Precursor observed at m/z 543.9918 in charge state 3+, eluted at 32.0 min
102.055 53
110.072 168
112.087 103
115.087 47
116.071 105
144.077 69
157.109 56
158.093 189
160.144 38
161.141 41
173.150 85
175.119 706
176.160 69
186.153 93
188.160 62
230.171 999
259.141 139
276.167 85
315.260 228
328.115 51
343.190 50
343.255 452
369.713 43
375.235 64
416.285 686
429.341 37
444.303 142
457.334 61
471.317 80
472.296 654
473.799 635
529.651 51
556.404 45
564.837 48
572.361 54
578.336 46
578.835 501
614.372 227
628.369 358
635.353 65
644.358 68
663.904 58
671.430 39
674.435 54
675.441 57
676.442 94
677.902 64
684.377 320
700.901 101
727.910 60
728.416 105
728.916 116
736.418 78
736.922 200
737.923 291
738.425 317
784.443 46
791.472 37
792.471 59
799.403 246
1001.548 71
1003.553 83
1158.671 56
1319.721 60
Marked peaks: 175.119 (y1 +R); 276.167 (y2 +T); 375.235 (y3 +V); 416.285 (y5^2 +K[TMT6plex]V); 473.799 (y6^2 +D); 1158.671 (y8 +PN[Deamidated]); 644.358 (y9^2 +E); 343.255 (b1 +[TMT6plex]-L); 472.296 (b2 +E); 684.377 (b4 +PN[Deamidated]); 799.403 (b5 +D); 578.835 (b6^2 +K[TMT6plex]); 628.369 (b7^2 +V); 677.902 (b8^2 +V); 157.109 (y1-H2O); 158.093 (y1-NH3); 259.141 (y2-NH3); 635.353 (y9-H2O^2); 315.260 (a1); 444.303 (a2); 328.115 (internal-PN[Deamidated]D); 429.341 (internal-K[TMT6plex]V-CO); 457.334 (internal-K[TMT6plex]V); 556.404 (internal-K[TMT6plex]VV); 572.361 (internal-DK[TMT6plex]V); 671.430 (internal-DK[TMT6plex]VV); 784.443 (internal-PN[Deamidated]DK[TMT6plex]V); 102.055 (imm(E)); 112.087 (imm(R-NH3)); 230.171 (whole tag)
Proposed peptide: [TMT6plex]-LEPN[Deamidated]DK[TMT6plex]VVTR
Confidence: confident
Modifications: a TMT 6/10/11-plex tag on the N-terminus, deamidation on N4 and a TMT 6/10/11-plex tag on K6
Calculated monoisotopic mass: 1628.9503 Da
Matched intensity: 69%
From protein: Titin (Ttn, A2ASS6)
Stretches of unproven order: P3-N4

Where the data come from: This one is from Mus musculus. Sample conditions: strain: C57BL/6 background; material: tibialis anterior muscle; health: mixed: healthy and Duchenne muscular dystrophy models; time: 16 weeks of age; multiplexed genotypes: wild type, mdx, mdx52 (3 mice each); fraction: IEF fraction 53. Enzyme used for proteolysis: trypsin. Note that the data were acquired on Q Exactive with HCD fragmentation.